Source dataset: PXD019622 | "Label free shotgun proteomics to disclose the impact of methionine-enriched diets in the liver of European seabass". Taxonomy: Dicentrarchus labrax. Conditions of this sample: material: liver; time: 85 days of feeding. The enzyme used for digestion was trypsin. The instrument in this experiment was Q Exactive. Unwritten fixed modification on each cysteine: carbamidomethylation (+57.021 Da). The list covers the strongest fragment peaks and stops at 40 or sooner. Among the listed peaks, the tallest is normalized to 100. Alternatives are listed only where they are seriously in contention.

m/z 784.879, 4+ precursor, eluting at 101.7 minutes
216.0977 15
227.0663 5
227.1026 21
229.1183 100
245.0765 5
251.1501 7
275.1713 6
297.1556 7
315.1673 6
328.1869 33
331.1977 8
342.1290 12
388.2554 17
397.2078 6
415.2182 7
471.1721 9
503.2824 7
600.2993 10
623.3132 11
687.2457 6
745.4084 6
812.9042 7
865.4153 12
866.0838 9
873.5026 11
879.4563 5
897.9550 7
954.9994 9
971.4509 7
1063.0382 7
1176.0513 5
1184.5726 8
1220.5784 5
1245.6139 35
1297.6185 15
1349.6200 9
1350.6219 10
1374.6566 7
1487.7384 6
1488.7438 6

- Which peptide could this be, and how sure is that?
  DIVSQPEDESELGLHLEPCDKLEDLQK
Chance of being right: 99%
Other contenders: none close

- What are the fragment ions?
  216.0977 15 int(SQ)
227.0663 5 int(ED-H2O)
227.1026 21 int(PE)
229.1183 100 b2
245.0765 5 int(ED)
251.1501 7 int(LH)
275.1713 6 y2
297.1556 7 int(VSQ-H2O)
315.1673 6 int(VSQ)
328.1869 33 b3
331.1977 8 ?
342.1290 12 int(PED)
388.2554 17 y3
397.2078 6 b4-H2O
415.2182 7 b4
471.1721 9 int(PEDE)
503.2824 7 y4
600.2993 10 ?
623.3132 11 y10 2+
687.2457 6 int(PEDESE)
745.4084 6 y6
812.9042 7 y13 2+
865.4153 12 y22 3+
866.0838 9 ?
873.5026 11 y7
879.4563 5 ?
897.9550 7 y15 2+
954.9994 9 ?
971.4509 7 ?
1063.0382 7 ?
1176.0513 5 y20-NH3 2+
1184.5726 8 y20 2+
1220.5784 5 ?
1245.6139 35 y10
1297.6185 15 y22 2+
1349.6200 9 ?
1350.6219 10 ?
1374.6566 7 y11
1487.7384 6 y12
1488.7438 6 y12 M+1